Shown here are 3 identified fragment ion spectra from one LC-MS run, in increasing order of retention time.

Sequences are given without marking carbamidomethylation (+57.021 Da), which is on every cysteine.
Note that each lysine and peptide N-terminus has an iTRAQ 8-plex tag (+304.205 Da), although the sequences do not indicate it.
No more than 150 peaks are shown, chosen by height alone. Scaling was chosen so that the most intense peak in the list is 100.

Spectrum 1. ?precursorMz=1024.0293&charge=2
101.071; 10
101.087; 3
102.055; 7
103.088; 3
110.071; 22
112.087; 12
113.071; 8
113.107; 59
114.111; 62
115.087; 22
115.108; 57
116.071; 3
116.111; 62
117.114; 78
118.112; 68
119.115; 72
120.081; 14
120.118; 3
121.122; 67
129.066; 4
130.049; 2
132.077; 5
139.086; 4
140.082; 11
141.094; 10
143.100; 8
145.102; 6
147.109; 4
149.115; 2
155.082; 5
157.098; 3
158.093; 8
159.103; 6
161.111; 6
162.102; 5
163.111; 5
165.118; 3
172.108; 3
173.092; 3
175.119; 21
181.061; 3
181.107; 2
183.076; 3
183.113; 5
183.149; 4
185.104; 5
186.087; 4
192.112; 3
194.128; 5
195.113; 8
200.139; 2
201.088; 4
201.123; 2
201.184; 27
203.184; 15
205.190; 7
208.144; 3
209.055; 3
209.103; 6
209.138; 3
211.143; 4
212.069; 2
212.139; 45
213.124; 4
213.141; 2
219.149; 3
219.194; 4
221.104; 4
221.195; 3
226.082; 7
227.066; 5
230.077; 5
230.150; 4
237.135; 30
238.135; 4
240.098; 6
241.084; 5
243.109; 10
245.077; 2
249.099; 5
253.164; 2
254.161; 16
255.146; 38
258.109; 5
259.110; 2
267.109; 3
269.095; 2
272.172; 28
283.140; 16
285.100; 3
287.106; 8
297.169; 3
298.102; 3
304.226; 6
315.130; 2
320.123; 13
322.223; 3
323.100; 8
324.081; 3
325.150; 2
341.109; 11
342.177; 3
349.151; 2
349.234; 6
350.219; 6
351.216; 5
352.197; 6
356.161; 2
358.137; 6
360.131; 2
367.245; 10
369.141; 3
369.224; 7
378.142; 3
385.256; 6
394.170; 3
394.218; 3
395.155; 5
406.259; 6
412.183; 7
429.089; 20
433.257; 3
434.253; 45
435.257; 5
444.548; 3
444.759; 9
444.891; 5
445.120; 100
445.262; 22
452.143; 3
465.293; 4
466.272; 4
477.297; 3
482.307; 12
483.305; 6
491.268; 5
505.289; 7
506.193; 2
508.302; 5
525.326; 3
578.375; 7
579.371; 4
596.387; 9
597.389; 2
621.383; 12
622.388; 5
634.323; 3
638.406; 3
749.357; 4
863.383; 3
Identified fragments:
| m/z | ion |
|---|---|
| 175.119 | y1 +R |
| 272.172 | y2 +P |
| 525.326 | y4 +PR |
| 638.406 | y5 +L |
| 434.253 | b1 +E |
| 505.289 | b2 +A |
| 634.323 | b3 +E |
| 749.357 | b4 +D |
| 863.383 | b5 +N |
| 158.093 | y1-NH3 |
| 254.161 | y2-H2O |
| 255.146 | y2-NH3 |
| 508.302 | y4-NH3 |
| 621.383 | y5-NH3 |
| 406.259 | a1 |
| 477.297 | a2 |
| 101.071 | imm. Q |
| 102.055 | imm. E |
| 112.087 | imm. R-NH3 |
| 113.107 | tag reporter |
| 114.111 | tag reporter |
| 115.108 | tag reporter |
| 116.111 | tag reporter |
| 117.114 | tag reporter |
| 118.112 | tag reporter |
| 119.115 | tag reporter |
| 120.118 | tag reporter |
| 121.122 | tag reporter |
| 435.257 | b1 13C |
| 622.388 | y5-NH3 13C |
Putative peptide: EAEDNQVFGDLPRPR
Reliability: 90%
Runners-up: none in contention
Error: +0.2 ppm
Matched intensity: 48%
Bond coverage: 9 of 14
Order taken from the database: Q6-D10, P12-R13

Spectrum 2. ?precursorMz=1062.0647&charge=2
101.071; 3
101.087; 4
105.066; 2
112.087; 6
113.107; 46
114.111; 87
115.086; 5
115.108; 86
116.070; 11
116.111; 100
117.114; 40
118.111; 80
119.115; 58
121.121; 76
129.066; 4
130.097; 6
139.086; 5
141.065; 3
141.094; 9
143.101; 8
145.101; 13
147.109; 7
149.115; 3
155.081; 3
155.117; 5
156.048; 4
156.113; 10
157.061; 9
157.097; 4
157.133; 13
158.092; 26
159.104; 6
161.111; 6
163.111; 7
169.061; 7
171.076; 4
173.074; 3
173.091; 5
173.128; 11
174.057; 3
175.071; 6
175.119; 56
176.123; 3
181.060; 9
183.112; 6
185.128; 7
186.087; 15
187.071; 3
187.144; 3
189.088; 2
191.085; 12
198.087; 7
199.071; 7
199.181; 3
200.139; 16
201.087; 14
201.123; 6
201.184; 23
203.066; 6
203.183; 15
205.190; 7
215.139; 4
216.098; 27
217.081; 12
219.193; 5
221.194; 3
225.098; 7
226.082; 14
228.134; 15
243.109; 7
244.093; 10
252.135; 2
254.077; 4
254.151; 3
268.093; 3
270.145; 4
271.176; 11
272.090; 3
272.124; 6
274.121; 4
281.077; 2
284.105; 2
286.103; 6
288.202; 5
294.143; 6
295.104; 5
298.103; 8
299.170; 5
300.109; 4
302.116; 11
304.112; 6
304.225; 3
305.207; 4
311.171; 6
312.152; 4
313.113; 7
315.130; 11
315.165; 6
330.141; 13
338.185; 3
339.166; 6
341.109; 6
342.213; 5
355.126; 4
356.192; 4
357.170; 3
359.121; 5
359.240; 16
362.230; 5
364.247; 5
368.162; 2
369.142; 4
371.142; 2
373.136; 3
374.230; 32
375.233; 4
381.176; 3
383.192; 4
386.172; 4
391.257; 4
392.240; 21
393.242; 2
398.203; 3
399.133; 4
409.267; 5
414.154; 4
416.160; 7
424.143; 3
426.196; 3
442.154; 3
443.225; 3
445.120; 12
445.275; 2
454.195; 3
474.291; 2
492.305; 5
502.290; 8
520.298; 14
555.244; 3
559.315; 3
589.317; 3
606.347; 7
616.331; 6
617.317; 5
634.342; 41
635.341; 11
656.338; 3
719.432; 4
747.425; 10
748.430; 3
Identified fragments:
| m/z | ion |
|---|---|
| 175.119 | y1 +R |
| 288.202 | y2 +I |
| 359.240 | y3 +A |
| 559.315 | y5 +AE |
| 392.240 | b1 +S |
| 520.298 | b2 +Q |
| 634.342 | b3 +N |
| 747.425 | b4 +I |
| 158.092 | y1-NH3 |
| 271.176 | y2-NH3 |
| 342.213 | y3-NH3 |
| 656.338 | y6-NH3 |
| 502.290 | b2-H2O |
| 616.331 | b3-H2O |
| 617.317 | b3-NH3 |
| 364.247 | a1 |
| 492.305 | a2 |
| 606.347 | a3 |
| 719.432 | a4 |
| 272.124 | internal-AEA |
| 286.103 | internal-TDS-H2O |
| 299.170 | internal-LNA |
| 304.112 | internal-TDS |
| 315.130 | internal-NAE |
| 315.165 | internal-SLN |
| 356.192 | internal-QNI |
| 101.071 | imm. Q |
| 112.087 | imm. R-NH3 |
| 305.207 | whole tag |
| 113.107 | tag reporter |
| 114.111 | tag reporter |
| 115.108 | tag reporter |
| 116.111 | tag reporter |
| 117.114 | tag reporter |
| 118.111 | tag reporter |
| 119.115 | tag reporter |
| 121.121 | tag reporter |
| 176.123 | y1 13C |
| 393.242 | b1 13C |
| 635.341 | b3 13C |
| 748.430 | b4 13C |
Putative peptide: SQNIITDSSSLNAEAIR
Reliability: 90%
Runners-up: none in contention
Error: -1.1 ppm
Matched intensity: 56%
Bond coverage: 8 of 16
Order taken from the database: I5-N12, A13-E14

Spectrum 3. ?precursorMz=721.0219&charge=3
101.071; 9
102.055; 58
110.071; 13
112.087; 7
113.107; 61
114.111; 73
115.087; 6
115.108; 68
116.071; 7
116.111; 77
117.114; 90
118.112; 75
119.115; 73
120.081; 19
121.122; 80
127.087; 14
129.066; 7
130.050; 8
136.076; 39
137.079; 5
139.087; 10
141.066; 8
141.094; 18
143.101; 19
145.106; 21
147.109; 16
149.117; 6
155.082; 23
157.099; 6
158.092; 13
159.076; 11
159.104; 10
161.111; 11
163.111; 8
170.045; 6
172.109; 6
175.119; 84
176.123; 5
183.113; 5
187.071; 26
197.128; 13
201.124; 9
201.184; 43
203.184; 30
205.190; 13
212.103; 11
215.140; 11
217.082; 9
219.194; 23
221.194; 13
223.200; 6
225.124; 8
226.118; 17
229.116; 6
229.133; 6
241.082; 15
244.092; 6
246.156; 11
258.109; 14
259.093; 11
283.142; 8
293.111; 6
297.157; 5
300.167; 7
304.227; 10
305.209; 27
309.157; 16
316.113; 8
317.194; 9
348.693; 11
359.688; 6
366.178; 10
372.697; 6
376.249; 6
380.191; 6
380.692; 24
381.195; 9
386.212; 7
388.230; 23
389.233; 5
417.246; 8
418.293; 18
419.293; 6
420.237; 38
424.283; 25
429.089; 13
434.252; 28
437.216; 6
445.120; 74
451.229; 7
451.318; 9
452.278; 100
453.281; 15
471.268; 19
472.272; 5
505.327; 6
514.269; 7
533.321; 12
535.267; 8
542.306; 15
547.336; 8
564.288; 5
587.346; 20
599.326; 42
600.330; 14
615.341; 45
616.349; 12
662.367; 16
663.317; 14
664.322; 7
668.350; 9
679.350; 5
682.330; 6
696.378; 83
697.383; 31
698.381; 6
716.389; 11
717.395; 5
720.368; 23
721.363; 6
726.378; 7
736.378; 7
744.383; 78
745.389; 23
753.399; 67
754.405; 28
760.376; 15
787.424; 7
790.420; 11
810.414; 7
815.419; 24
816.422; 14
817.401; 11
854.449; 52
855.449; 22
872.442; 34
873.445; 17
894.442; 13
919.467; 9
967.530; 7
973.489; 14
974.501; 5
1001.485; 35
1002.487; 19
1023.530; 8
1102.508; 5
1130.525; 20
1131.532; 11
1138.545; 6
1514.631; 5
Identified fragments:
| m/z | ion |
|---|---|
| 175.119 | y1 +R |
| 246.156 | y2 +A |
| 317.194 | y3 +A |
| 388.230 | y4 +A |
| 535.267 | y5 +M[Oxidation] |
| 663.317 | y7 +GA |
| 760.376 | y8 +P |
| 380.692 | y8++ |
| 817.401 | y9 +G |
| 452.278 | b1 +F |
| 615.341 | b2 +Y |
| 744.383 | b3 +E |
| 815.419 | b4 +A |
| 872.442 | b5 +G |
| 1001.485 | b6 +E |
| 1130.525 | b7 +E |
| 158.092 | y1-NH3 |
| 229.133 | y2-NH3 |
| 300.167 | y3-NH3 |
| 471.268 | y5-CH4SO |
| 542.306 | y6-CH4SO |
| 599.326 | y7-CH4SO |
| 696.378 | y8-CH4SO |
| 348.693 | y8-CH4SO++ |
| 753.399 | y9-CH4SO |
| 967.530 | y11-CH4SO |
| 726.378 | b3-H2O |
| 854.449 | b5-H2O |
| 424.283 | a1 |
| 587.346 | a2 |
| 716.389 | a3 |
| 787.424 | a4 |
| 973.489 | a6 |
| 212.103 | internal-GPG |
| 226.118 | internal-PGA |
| 258.109 | internal-EAG |
| 283.142 | internal-GPGA |
| 316.113 | internal-GEE |
| 102.055 | imm. E |
| 112.087 | imm. R-NH3 |
| 136.076 | imm. Y |
| 305.209 | whole tag |
| 113.107 | tag reporter |
| 114.111 | tag reporter |
| 115.108 | tag reporter |
| 116.111 | tag reporter |
| 117.114 | tag reporter |
| 118.112 | tag reporter |
| 119.115 | tag reporter |
| 121.122 | tag reporter |
| 137.079 | imm. Y 13C |
| 176.123 | y1 13C |
| 381.195 | y8++ 13C |
| 389.233 | y4 13C |
| 453.281 | b1 13C |
| 472.272 | y5-CH4SO 13C |
| 600.330 | y7-CH4SO 13C |
| 616.349 | b2 13C |
| 664.322 | y7 13C |
| 697.383 | y8-CH4SO 13C |
| 698.381 | y8-CH4SO 13C2 |
| 717.395 | a3 13C |
| 745.389 | b3 13C |
| 754.405 | y9-CH4SO 13C |
| 816.422 | b4 13C |
| 855.449 | b5-H2O 13C |
| 873.445 | b5 13C |
| 974.501 | a6 13C |
| 1002.487 | b6 13C |
| 1131.532 | b7 13C |
Putative peptide: FYEAGEELTGPGAM[Oxidation]AAAR
Reliability: 99%
Runners-up: none in contention
Error: -1.2 ppm
Matched intensity: 67%
Bond coverage: 15 of 17
Order taken from the database: L8-T9, G12-A13

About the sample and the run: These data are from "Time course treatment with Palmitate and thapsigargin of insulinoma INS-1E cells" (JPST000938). The sample derives from Rattus rattus. Recorded for this sample: material: INS-1E insulinoma cells; strain: INS-1E. The proteins underwent trypsin digestion. Mass spectrometer: LTQ Orbitrap Velos. Fragmentation method: HCD.